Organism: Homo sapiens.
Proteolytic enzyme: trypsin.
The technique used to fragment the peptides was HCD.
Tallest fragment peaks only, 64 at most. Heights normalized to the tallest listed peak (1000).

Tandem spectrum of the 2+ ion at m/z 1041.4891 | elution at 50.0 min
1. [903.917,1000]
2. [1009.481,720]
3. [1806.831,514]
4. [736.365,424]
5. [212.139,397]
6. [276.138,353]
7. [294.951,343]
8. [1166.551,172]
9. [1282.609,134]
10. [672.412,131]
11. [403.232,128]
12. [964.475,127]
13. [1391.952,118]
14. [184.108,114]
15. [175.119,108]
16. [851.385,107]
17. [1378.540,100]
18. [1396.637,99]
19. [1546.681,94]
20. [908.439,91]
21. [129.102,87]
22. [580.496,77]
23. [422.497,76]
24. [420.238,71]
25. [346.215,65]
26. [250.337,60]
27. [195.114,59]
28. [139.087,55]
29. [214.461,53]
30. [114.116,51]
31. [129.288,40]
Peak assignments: 175.119 (y1 +R) | 403.232 (y3 +LD) | 736.365 (y6 +AFD) | 851.385 (y7 +D) | 964.475 (y8 +L) | 1166.551 (y10 +MA) | 1806.831 (y17) | 903.917 (y17(2+)) | 276.138 (b2 +M(ox)K) | 212.139 (b2-64) | 1282.609 (b13-64) | 1009.481 (parent-64(2+))
Interpretation: M(ox)KPAGSVNDMALDAFDLDR
P(correct): 90%
Mods: oxidation on M1
Mass error: +3.8 ppm
Intensity explained: 70%
Bonds covered: 7 of 18
Source protein: Ena/VASP-like protein (EVL, Q9UI08)
Residues: 364-382
Neutral mass: 2080.964 Da
Stretches of unproven order: M1-K2, P3-D9, M10-A11, A14-D16, L17-D18